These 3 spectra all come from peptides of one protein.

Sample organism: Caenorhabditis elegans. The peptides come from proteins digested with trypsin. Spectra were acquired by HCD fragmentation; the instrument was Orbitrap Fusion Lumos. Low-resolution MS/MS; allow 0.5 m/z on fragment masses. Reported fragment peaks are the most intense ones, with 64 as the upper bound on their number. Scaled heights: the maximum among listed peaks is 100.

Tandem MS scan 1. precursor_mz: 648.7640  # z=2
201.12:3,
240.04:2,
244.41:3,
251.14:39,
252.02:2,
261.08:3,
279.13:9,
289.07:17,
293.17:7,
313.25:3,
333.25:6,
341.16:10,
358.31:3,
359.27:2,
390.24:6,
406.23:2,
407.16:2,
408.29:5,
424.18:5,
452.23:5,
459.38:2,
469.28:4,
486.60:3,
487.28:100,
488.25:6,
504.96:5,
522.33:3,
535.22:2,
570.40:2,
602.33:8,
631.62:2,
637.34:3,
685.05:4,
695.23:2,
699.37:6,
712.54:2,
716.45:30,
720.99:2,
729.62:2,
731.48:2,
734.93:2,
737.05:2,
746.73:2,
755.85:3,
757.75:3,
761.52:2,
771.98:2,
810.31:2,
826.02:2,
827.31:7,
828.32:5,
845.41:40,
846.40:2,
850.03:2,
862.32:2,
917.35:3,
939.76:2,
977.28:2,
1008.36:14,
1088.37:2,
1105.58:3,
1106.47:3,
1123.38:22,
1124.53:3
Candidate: (+42.01)-MDYENDPGWK
Confidence in the match: almost certain, 99%
Fragment matches:
m/z 333.25: y(2)
m/z 390.24: y(3)
m/z 487.28: y(4)
m/z 602.33: y(5)
m/z 716.45: y(6)
m/z 845.41: y(7)
m/z 1008.36: y(8)
m/z 1123.38: y(9)
m/z 289.07: b(2)
m/z 452.23: b(3)
m/z 695.23: b(5)
m/z 810.31: b(6)
m/z 469.28: y(4)-H2O
m/z 699.37: y(6)-NH3
m/z 827.31: y(7)-H2O
m/z 1105.58: y(9)-H2O
m/z 261.08: a(2)
m/z 424.18: a(3)
m/z 488.25: y(4) M+1
m/z 846.40: y(7) M+1
m/z 1124.53: y(9) M+1

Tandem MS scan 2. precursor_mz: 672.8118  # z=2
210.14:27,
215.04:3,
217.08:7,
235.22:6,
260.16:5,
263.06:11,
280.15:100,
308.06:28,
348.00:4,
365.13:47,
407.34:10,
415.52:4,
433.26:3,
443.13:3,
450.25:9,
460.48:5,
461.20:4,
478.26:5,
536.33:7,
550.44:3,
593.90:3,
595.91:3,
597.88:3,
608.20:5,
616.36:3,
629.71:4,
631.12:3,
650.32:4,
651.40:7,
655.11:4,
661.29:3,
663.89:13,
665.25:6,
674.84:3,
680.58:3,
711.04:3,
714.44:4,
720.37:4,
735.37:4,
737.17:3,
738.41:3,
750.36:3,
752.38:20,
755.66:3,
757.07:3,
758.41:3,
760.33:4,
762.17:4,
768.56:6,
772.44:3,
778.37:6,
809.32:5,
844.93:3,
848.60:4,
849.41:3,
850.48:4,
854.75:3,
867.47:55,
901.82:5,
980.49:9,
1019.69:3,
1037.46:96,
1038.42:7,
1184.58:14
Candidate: C(+57.02)FGIDSEEFLK
Confidence in the match: almost certain, 99%
Fragment matches:
m/z 260.16: y(2)
m/z 407.34: y(3)
m/z 536.33: y(4)
m/z 665.25: y(5)
m/z 752.38: y(6)
m/z 867.47: y(7)
m/z 980.49: y(8)
m/z 1037.46: y(9)
m/z 1184.58: y(10)
m/z 308.06: b(2)
m/z 365.13: b(3)
m/z 478.26: b(4)
m/z 809.32: b(7)
m/z 735.37: y(6)-NH3
m/z 850.48: y(7)-NH3
m/z 280.15: a(2)
m/z 450.25: a(4)
m/z 663.89: parent-H2O++
m/z 1038.42: y(9) M+1

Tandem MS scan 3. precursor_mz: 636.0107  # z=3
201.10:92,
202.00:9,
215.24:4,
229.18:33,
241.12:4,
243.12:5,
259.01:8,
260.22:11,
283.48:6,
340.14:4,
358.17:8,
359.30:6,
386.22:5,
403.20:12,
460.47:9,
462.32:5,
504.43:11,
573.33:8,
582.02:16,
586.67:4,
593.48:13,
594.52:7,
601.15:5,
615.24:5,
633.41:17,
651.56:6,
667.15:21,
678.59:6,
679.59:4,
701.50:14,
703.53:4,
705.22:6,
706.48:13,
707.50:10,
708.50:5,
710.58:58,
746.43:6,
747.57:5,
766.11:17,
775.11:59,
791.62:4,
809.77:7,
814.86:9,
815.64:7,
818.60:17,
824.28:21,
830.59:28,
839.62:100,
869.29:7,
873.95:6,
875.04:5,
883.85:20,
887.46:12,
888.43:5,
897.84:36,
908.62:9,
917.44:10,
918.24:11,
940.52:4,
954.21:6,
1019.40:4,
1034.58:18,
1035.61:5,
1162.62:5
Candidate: DLEESGLKFGEQLTVLK
Confidence in the match: almost certain, 99%
Fragment matches:
m/z 260.22: y(2)
m/z 460.47: y(4)
m/z 701.50: y(6)
m/z 830.59: y(7)
m/z 887.46: y(8)
m/z 1034.58: y(9)
m/z 1162.62: y(10)
m/z 582.02: y(10)++
m/z 667.15: y(12)++
m/z 710.58: y(13)++
m/z 775.11: y(14)++
m/z 839.62: y(15)++
m/z 229.18: b(2)
m/z 358.17: b(3)
m/z 1019.40: b(9)
m/z 824.28: b(15)++
m/z 340.14: b(3)-H2O
m/z 814.86: b(15)-H2O++
m/z 201.10: a(2)
m/z 766.11: y(14)-H2O++ or b(14)-NH3++
m/z 888.43: y(8) M+1
m/z 1035.61: y(9) M+1

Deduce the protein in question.
Myosin-2 (myo-2, P12845).